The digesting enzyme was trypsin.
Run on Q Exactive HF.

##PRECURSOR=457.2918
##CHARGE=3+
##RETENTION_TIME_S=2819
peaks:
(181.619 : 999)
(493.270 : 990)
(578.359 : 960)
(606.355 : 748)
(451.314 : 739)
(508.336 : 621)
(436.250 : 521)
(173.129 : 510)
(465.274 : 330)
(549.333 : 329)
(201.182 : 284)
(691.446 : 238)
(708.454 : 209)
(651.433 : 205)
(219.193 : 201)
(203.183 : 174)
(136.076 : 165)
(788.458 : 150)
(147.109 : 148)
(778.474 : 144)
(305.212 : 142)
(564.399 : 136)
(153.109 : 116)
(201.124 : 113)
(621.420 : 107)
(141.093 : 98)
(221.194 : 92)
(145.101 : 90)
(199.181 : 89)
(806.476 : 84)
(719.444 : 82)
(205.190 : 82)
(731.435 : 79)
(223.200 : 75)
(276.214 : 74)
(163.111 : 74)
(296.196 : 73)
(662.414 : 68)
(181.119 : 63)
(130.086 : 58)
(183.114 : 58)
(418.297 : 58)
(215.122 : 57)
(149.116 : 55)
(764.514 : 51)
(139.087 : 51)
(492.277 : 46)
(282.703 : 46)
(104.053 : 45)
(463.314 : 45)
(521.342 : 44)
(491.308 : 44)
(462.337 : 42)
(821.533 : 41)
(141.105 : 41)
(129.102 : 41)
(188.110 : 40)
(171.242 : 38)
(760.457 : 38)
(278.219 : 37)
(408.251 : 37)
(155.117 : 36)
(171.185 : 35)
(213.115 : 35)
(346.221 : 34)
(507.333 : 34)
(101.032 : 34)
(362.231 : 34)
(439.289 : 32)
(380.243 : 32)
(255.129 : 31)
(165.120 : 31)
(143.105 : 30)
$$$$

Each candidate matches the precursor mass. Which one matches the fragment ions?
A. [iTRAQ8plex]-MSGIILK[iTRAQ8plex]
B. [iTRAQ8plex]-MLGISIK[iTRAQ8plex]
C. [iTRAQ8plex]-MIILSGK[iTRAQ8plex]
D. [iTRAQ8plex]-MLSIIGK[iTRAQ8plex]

B ([iTRAQ8plex]-MLGISIK[iTRAQ8plex]). Matches among the b and y ions: 5 for A, 11 for B, 7 for C and 6 for D.

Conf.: 98%
Fragment annotation: imm M = 104.05, y2++ = 282.70, whole tag = 305.21, a1 = 408.25, b1 = 436.25, y1 = 451.31, a2 = 521.34, b2 = 549.33, y2 = 564.40, a3 = 578.36, b3 = 606.36, y3 = 651.43, a4 = 691.45, b4 = 719.44, y4 = 764.51, a5 = 778.47, b5-H2O = 788.46, b5 = 806.48, y5 = 821.53